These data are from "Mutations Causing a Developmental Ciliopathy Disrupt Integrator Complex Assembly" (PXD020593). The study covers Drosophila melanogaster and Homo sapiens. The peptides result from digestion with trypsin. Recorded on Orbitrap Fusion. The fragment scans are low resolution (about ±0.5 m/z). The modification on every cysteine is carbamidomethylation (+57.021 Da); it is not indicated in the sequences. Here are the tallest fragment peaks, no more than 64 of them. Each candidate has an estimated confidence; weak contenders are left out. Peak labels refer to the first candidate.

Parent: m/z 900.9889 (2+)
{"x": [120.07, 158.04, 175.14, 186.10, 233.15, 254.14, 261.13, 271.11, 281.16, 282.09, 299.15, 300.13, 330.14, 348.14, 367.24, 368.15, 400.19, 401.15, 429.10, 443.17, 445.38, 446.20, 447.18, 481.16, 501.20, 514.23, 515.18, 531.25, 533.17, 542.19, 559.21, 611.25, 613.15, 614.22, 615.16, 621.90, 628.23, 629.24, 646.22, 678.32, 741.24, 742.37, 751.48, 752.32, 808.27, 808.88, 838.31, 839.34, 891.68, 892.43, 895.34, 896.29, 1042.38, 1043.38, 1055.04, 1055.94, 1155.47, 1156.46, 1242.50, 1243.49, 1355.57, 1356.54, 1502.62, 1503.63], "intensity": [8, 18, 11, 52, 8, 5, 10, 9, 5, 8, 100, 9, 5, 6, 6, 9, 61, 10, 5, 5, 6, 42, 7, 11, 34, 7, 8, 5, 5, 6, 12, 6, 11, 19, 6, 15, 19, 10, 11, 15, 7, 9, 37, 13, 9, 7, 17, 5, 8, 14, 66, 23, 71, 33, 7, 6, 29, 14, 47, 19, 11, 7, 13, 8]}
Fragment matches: 175.14 y1 | 400.19 y3 | 501.20 y4 | 614.22 y5 | 751.48 y6 | 838.31 y7 | 895.34 y8 | 1042.38 y9 | 1155.47 y10 | 1242.50 y11 | 621.90 y11++ | 1355.57 y12 | 678.32 y12++ | 1502.62 y13 | 808.27 y14++ | 186.10 b2 | 299.15 b3 | 446.20 b4 | 559.21 b5 | 646.22 b6 | 281.16 b3-H2O | 282.09 b3-NH3 | 429.10 b4-NH3 | 542.19 b5-NH3 | 628.23 b6-H2O | 741.24 b7-H2O | 742.37 b7-NH3 | 271.11 a3 | 531.25 a5 | 158.04 a2 or y1-NH3 | 120.07 imm F | 401.15 y3 M+1 | 447.18 b4 M+1 | 615.16 y5 M+1 | 752.32 y6 M+1 | 839.34 y7 M+1 | 896.29 y8 M+1 | 1043.38 y9 M+1 | 1156.46 y10 M+1 | 1243.49 y11 M+1 | 1356.54 y12 M+1 | 1503.63 y13 M+1
Best match: NAIFLSLFGSHLTPQR
Match probability: 99%
Modifications: none
Formula: C83H129N23O22
Monoisotopic mass: 1799.9683 Da
Mass error: -2.8 ppm
Backbone bonds with an ion: 13 of 15
Organism: Drosophila melanogaster
Neutral mass: 1799.963 Da